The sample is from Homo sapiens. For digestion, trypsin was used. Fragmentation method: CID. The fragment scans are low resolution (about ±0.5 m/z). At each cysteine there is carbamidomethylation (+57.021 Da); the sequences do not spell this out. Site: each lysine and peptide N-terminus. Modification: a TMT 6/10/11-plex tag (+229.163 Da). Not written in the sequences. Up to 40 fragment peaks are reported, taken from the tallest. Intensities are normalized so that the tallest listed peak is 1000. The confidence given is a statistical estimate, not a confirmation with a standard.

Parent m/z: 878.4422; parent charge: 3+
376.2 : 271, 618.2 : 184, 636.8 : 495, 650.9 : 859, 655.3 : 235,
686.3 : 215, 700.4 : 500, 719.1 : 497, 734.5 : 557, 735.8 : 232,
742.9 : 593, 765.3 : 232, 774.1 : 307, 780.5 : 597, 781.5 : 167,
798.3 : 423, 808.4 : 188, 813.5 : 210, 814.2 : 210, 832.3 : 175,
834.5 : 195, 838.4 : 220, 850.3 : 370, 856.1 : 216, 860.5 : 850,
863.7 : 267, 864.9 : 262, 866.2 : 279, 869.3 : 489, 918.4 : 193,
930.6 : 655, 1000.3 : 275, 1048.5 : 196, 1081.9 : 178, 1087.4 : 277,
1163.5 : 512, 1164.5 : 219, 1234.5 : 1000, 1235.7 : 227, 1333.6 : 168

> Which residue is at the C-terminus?
Arginine, symbol R.

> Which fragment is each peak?
798.3	y6
1087.4	y9 +SSD
1234.5	y10 +F
1333.6	y11 +V
735.8	y12(2+) +H
655.3	b4
1048.5	b7 +YTE
1163.5	b8 +D
650.9	b9(2+) +H
700.4	b10(2+) +V
774.1	b11(2+) +F
918.4	b14(2+) +SSD
1081.9	b16(2+) +YY
808.4	b12-H2O(2+)
618.2	y5-NH3 or y10(2+)
765.3	b11-NH3(2+) or b11-H2O(2+)
1000.3	y8 or b15(2+)
1164.5	b8 13C
1235.7	y10 13C

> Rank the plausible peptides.
LNVVYTEDHVFSSDYYSPLR (secure)

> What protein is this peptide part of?
Ras GTPase-activating protein 3 (RASA3, Q14644), residues 285 to 304.

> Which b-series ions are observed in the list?
b4, b7, b8, b9, b10, b11, b14 and b16.

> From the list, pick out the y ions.
y6, y9, y10, y11 and y12.

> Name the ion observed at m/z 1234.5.
m/z 1234.5 is assigned as y10, that is, the last 10 residues (FSSDYYSPLR), charge 1+.